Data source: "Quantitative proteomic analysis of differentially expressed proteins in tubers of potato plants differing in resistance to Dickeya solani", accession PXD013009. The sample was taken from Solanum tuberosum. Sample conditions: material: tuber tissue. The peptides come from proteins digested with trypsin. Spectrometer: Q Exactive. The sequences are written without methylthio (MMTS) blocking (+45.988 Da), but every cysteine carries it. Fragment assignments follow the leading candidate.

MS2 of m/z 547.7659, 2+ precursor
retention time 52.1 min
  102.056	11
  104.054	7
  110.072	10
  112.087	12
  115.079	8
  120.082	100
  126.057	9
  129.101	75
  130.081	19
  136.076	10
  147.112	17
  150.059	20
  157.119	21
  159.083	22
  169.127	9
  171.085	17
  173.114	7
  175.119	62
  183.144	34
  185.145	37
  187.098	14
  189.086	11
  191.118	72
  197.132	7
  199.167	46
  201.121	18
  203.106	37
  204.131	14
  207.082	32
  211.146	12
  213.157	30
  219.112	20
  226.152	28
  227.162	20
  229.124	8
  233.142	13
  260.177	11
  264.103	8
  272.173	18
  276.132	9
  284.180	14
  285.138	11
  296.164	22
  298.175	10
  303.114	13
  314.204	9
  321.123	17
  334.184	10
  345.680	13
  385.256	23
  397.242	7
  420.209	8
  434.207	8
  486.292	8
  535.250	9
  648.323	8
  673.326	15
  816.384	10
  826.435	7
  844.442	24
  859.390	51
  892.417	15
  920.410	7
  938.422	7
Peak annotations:
y1 +R: 175.119
y3 +PL: 385.256
y5^2 +CR: 345.680
b2 +AF: 219.112
b3 +G: 276.132
b8: 920.410
y5-NH3: 673.326
y7-NH3: 859.390
a2: 191.118
a8: 892.417
imm. E: 102.056
imm. R-NH3: 112.087
imm. F: 120.082
Peptide call: AFGECRPLR
Match confidence: high
Also possible: none close
Modifications: only the fixed ones; Chemical formula: C46H75N15O12S2; Precursor mass error: +1.0 ppm; Intensity explained: 33%; Bonds covered: 5 of 8; Order taken from the database: A1-F2, C5-R6, P7-L8